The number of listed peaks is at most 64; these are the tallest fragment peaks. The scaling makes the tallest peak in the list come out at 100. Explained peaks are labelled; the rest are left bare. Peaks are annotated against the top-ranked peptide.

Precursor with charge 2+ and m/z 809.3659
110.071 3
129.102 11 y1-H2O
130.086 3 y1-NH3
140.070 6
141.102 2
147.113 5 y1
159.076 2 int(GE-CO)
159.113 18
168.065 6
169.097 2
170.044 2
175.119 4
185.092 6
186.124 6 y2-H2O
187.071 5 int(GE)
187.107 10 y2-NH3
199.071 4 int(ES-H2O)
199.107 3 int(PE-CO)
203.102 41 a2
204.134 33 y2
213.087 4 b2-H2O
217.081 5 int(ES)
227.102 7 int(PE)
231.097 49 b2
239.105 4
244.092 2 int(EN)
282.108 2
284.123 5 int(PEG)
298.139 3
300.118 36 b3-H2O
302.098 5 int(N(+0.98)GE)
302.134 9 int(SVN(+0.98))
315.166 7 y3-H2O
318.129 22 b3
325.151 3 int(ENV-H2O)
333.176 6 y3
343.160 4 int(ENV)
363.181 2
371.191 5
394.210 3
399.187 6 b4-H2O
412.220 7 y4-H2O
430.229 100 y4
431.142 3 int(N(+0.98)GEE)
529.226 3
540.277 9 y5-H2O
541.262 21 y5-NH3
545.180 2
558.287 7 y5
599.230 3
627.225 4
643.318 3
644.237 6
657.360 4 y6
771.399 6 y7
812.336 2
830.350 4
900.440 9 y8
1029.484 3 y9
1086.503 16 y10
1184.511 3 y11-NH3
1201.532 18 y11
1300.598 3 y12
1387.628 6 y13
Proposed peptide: TESVN(+0.98)GEENVQPEGK 99%
PTMs: deamidation on N5
Theoretical neutral mass: 1616.7166 Da
Precursor mass error: +0.4 ppm
Share of listed intensity explained: 84%
Observed mass: 1616.717 Da

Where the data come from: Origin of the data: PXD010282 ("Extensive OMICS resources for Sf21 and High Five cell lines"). The study covers Spodoptera frugiperda and Trichoplusia ni. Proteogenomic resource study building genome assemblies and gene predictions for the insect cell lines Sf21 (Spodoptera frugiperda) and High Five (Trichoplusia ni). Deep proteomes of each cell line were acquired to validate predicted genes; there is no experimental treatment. The sample: strain: Sf21; material: cells; extract: tryptic peptides, high pH reversed-phase prefractionated; method: MaxQuant Andromeda peak list, HCD FTMS. Digestion was done with trypsin. Peaks come from MaxQuant's processed lists, in which most multiply charged fragments are given as 1+.